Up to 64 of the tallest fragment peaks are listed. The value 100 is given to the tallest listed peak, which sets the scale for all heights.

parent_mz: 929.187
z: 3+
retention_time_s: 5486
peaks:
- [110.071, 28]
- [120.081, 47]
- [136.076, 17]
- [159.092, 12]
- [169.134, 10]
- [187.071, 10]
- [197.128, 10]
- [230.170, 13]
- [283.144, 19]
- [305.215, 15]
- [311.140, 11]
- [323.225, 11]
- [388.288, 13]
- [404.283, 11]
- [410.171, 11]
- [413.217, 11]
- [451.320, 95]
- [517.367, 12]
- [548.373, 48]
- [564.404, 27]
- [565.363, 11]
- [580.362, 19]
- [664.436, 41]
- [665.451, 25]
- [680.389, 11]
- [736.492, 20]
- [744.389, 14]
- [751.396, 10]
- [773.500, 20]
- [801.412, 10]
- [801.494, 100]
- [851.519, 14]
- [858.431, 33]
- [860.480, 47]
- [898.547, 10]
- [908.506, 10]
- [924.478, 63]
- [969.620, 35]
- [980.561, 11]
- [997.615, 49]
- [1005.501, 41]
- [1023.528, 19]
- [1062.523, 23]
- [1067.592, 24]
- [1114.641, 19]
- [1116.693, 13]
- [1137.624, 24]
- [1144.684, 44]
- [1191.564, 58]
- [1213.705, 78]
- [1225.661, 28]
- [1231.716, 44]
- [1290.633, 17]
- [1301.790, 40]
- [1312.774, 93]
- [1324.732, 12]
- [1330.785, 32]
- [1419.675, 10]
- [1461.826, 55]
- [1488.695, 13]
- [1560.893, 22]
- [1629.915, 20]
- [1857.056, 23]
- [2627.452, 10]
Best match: (+304.21)-VIFHPVFSVMVSASEDATIK(+304.21) - 99%
PTMs: a TMTpro tag on the N-terminus and a TMTpro tag on K20
Elemental formula: C116[13C]14H207N25[15N]4O35S
Share of listed intensity explained: 60%
Backbone bonds with an ion: 18 of 19
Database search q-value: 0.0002
From protein: Platelet-activating factor acetylhydrolase IB subunit alpha (Pafah1b1, P63004)
Residues: 114-133
Organism: Rattus norvegicus
Neutral mass: 2784.539 Da
Order not fixed by the main ion series: S12-A13
Peak labels:
  110.07 imm(H)
  120.08 imm(F)
  169.13 int PV-CO
  187.07 int DA
  197.13 int PV
  305.22 cleaved tag
  404.28 b1
  451.32 y1
  517.37 b2
  564.40 y2
  664.44 b3
  665.45 y3
  736.49 y4
  773.50 a4
  801.49 b4
  851.52 y5
  898.55 b5
  969.62 a6
  980.56 y6
  997.62 b6
  1067.59 y7
  1116.69 a7
  1144.68 b7
  1213.71 b8-H2O
  1225.66 y9
  1231.72 b8
  1312.77 b9-H2O
  1324.73 y10
  1330.79 b9
  1461.83 b10
  1560.89 b11
  1629.92 b12-H2O

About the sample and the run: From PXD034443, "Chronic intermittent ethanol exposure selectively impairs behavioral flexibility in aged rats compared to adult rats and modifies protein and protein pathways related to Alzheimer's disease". Organism of origin: Rattus norvegicus. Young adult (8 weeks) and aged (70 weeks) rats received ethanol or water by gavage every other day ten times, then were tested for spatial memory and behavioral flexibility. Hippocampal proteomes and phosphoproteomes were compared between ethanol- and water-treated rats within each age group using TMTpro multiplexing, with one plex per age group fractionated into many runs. Experimental condition: material: hippocampus; time: young adult (8 weeks old at start); tmt mix: ethanol gavage and water gavage rats; fraction: 21. The peptides result from digestion with trypsin. The instrument was Q Exactive HF.